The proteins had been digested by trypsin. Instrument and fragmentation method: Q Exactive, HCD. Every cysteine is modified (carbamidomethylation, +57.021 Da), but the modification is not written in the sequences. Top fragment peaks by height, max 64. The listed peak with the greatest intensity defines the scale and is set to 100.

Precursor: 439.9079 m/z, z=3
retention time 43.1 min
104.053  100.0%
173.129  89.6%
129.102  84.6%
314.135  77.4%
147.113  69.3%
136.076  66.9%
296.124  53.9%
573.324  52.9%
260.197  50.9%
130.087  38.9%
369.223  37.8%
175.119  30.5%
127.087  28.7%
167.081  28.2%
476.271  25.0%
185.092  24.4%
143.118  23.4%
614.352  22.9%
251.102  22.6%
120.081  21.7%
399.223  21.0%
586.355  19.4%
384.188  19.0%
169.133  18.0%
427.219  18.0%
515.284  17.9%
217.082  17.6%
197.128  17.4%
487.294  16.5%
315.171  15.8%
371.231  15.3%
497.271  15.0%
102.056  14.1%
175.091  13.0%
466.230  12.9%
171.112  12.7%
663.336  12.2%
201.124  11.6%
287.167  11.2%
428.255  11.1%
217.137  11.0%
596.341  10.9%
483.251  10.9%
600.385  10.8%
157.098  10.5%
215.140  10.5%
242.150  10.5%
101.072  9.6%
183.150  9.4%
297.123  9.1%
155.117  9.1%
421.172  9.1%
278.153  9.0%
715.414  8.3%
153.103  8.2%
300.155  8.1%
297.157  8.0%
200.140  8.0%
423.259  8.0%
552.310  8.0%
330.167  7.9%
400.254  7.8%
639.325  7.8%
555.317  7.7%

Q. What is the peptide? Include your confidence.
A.
1) KGELSVMPSEIK [99%]

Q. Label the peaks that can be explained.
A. 147.11 [y1+] | 260.20 [y2+] | 476.27 [y4+] | 573.32 [y5+] | 287.17 [y5++] | 315.17 [b3+] | 428.26 [b4+] | 515.28 [b5+] | 614.35 [b6+] | 129.10 [y1-H2O+] | 130.09 [y1-NH3+] | 371.23 [y3-H2O+] | 555.32 [y5-H2O+] | 297.16 [b3-H2O+] | 497.27 [b5-H2O+] | 596.34 [b6-H2O+] | 400.25 [a4+] | 586.36 [a6+] | 296.12 [PSE-H2O internal] | 300.16 [GEL internal] | 314.14 [PSE internal] | 330.17 [ELS internal] | 427.22 [PSEI internal] | 102.06 [imm(E)] | 104.05 [imm(M)]

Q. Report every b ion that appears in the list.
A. b3, b4, b5 and b6.